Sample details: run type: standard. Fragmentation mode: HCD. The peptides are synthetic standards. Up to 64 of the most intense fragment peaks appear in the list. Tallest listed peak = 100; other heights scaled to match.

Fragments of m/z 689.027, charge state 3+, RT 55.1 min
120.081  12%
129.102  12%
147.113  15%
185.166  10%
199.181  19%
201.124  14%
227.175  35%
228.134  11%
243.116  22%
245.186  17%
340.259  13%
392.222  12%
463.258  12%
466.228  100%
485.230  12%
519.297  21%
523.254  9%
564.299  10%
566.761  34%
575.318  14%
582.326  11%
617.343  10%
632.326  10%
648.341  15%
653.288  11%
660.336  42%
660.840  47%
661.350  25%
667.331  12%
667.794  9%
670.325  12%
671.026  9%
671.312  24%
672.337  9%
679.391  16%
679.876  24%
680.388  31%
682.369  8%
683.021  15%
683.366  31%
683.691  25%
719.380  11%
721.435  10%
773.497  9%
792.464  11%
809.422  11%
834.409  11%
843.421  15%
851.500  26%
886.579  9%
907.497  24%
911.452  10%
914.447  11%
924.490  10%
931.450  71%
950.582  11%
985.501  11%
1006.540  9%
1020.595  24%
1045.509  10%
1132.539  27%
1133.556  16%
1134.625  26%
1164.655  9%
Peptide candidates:
#1 LLLFYAADLNPDAEPFQK [very strong]
Theoretical neutral mass: 2064.0568 Da; Neutral mass: 2064.059 Da; Order taken from the database: F4-A6, P15-Q17
Fragment ions: 120.08 (imm. F); 129.10 (y1-H2O); 147.11 (y1); 199.18 (a2); 227.18 (b2); 340.26 (b3); 466.23 (y8²⁺); 519.30 (y4); 523.25 (y9²⁺); 648.34 (y5); 683.02 (p-H2O³⁺); 683.37 (p-NH3³⁺); 719.38 (y6); 721.44 (b6); 792.46 (b7); 834.41 (y7); 907.50 (b8); 911.45 (y16-NH3²⁺); 914.45 (y8-NH3); 931.45 (y8); 1020.60 (b9); 1045.51 (y9); 1134.63 (b10)